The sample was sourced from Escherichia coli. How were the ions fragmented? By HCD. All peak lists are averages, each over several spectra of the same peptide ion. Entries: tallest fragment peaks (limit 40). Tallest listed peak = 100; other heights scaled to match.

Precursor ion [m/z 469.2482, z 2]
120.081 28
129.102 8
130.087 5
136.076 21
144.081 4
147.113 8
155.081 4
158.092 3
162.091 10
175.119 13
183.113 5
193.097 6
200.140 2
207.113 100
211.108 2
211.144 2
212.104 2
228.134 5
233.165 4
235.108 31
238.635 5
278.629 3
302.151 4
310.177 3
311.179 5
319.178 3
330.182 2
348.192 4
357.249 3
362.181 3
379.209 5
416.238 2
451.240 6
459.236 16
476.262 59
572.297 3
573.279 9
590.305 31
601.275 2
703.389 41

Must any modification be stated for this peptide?
No.

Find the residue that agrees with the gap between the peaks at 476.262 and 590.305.
A residue mass of 114.043, that of asparagine (N), matches the observed gap of 114.043.

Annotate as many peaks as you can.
[(175.119, "y(1) +R"), (379.209, "y(3) +GF"), (476.262, "y(4) +P"), (238.635, "y(4)++"), (590.305, "y(5) +N"), (703.389, "y(6) +L"), (235.108, "b(2) +SF"), (348.192, "b(3) +L"), (158.092, "y(1)-NH3"), (362.181, "y(3)-NH3"), (459.236, "y(4)-NH3"), (573.279, "y(5)-NH3"), (330.182, "b(3)-H2O"), (207.113, "a(2)"), (155.081, "int PG"), (200.140, "int LN-CO"), (212.104, "int NP"), (228.134, "int LN"), (302.151, "int PGF"), (120.081, "immonium F")]

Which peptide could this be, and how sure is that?
SFLNPGFR
Confidence: 0.99

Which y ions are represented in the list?
y1, y3, y4, y5 and y6.

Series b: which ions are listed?
b2 and b3.

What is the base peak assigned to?
Peak m/z 207.113 -> a(2): the first 2 residues (SF), charge 1+, minus CO.